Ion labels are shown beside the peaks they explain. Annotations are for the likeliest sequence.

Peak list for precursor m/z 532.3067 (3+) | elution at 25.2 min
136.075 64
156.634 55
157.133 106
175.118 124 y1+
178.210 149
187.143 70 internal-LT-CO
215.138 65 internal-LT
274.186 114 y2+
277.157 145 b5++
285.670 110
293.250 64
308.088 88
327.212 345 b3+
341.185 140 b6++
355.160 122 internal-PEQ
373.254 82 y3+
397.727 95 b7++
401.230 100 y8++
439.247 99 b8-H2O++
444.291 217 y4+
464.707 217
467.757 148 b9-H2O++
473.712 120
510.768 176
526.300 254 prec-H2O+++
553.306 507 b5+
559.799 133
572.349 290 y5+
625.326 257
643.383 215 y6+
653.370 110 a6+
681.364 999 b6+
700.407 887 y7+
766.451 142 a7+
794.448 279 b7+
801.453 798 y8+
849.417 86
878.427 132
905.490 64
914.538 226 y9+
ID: RVAPEQLTGAQAVVR
Estimated confidence: 0.99
Mods: none
Elemental formula: C68H119N23O21
Cleavages seen: 11 of 14
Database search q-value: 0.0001
Protein: Acetolactate synthase (ilvB, I7FZV4)

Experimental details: Sample organism: Mycolicibacterium smegmatis. Sample details: material: cells; genotype: ApeB-FLAG; treatment: anhydrotetracycline induction; dose: 10 ng/mL anhydrotetracycline; time: stationary phase (24 h); medium: Middlebrook 7H9 with 0.2% glycerol and 0.05% Tween 80; extract: anti-FLAG immunoprecipitation eluate. Digestion was done with trypsin. Fragmentation was carried out by HCD, with Orbitrap Fusion Lumos as the instrument.